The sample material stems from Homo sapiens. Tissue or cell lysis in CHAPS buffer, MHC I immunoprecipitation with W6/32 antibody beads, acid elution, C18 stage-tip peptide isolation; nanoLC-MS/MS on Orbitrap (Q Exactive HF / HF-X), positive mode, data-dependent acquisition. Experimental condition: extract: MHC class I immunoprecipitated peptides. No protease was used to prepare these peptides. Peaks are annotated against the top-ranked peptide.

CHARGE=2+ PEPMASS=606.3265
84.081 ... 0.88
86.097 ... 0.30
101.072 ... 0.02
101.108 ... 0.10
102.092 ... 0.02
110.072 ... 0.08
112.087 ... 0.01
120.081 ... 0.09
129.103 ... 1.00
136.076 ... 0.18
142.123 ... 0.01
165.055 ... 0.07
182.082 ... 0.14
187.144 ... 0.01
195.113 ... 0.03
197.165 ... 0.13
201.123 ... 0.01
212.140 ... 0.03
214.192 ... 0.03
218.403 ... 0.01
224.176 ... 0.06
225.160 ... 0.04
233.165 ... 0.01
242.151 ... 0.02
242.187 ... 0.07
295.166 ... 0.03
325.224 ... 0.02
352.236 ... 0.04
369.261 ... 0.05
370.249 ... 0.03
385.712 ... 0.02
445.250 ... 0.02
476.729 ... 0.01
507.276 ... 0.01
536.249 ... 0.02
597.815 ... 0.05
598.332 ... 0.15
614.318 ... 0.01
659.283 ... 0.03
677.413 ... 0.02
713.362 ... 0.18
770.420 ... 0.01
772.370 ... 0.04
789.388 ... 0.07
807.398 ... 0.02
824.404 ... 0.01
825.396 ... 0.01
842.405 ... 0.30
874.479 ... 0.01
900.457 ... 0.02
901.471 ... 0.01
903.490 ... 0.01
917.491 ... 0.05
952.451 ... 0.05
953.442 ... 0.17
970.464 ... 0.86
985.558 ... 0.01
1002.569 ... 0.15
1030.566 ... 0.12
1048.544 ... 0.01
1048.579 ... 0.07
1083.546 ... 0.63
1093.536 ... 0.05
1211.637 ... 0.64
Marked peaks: 182.082 is y1; 295.166 is y2; 598.332 is y4; 713.362 is y5; 842.405 is y6; 970.464 is y7; 1083.546 is y8; 242.187 is b2; 370.249 is b3; 614.318 is b5; 770.420 is b6; 385.712 is b6 2+; 917.491 is b7; 1030.566 is b8; 824.404 is y6-H2O; 952.451 is y7-H2O; 953.442 is y7-NH3; 476.729 is y7-H2O 2+; 224.176 is b2-H2O; 225.160 is b2-NH3; 352.236 is b3-H2O; 900.457 is b7-NH3; 507.276 is b8-NH3 2+; 101.108 is a1; 214.192 is a2; 1002.569 is a8; 597.815 is precursor-NH3 2+; 1211.637 is precursor; 242.151 is internal LQ; 84.081 is Imm-K-NH3; 86.097 is Imm-L/I; 101.072 is Imm-Q; 112.087 is Imm-R-NH3; 120.081 is Imm-F; 136.076 is Imm-Y
Top hit: KLQEDRFLY - 99%
Mass error: +3.2 ppm
Intensity explained: 74%
Order not shown by the fragments: none